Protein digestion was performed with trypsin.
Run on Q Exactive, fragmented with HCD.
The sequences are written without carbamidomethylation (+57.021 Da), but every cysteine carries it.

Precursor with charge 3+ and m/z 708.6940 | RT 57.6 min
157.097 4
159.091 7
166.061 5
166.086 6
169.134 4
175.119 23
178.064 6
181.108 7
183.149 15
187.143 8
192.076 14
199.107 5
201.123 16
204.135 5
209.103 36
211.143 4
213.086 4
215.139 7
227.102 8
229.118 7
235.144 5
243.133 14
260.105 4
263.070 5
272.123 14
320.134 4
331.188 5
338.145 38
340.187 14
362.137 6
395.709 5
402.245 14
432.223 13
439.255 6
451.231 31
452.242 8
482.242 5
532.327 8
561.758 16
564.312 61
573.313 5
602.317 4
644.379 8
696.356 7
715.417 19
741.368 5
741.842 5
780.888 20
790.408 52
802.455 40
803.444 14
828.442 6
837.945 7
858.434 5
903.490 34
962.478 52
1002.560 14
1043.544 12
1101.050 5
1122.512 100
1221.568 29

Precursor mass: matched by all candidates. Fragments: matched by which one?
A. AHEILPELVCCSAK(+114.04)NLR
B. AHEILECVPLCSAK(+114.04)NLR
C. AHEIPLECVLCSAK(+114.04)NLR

Option A. Counting the matched b and y ions gives 20 for A, 11 for B and 12 for C.

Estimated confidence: confident, 99%
Ions assigned: [(175.119, "y1"), (181.108, "a2"), (183.149, "internal LP-CO"), (199.107, "internal PE-CO"), (209.103, "b2"), (211.143, "internal LP"), (215.139, "internal EI-CO"), (227.102, "internal PE"), (243.133, "internal EI"), (260.105, "internal VC"), (320.134, "b3-H2O"), (331.188, "b6++"), (338.145, "b3"), (340.187, "internal LPE"), (395.709, "b7++"), (402.245, "y3"), (439.255, "internal PELV"), (451.231, "b4"), (452.242, "b8++"), (561.758, "y8++"), (564.312, "b5"), (644.379, "y4"), (715.417, "y5"), (780.888, "y12++"), (790.408, "b7"), (802.455, "y6"), (903.490, "b8"), (962.478, "y7"), (1002.560, "b9"), (1122.512, "y8"), (1221.568, "y9")]